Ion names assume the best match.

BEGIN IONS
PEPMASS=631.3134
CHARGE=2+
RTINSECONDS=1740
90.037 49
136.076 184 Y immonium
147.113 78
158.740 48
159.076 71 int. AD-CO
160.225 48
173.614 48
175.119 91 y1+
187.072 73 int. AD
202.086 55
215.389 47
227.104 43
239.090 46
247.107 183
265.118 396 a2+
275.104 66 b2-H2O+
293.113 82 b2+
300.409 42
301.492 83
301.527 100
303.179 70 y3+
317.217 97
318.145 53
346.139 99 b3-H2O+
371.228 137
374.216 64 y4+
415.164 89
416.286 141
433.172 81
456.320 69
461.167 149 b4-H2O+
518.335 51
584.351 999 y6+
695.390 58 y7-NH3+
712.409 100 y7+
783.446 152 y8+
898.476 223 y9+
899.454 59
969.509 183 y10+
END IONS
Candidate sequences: {"EYADAQPLAGAR": "99%"}
Mods: none
Formula: C54H84N16O19
Calculated mass: 1260.6099 Da
Precursor mass error: +1.9 ppm
Explained intensity: 65%
Order not fixed by the main ion series: E1-Y2, P7-L8, G10-A11

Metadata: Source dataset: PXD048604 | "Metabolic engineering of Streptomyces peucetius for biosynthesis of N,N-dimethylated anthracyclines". Taxon: Streptomyces peucetius subsp. caesius. Cleavage enzyme: trypsin. Fragmentation: HCD; instrument: Q Exactive HF.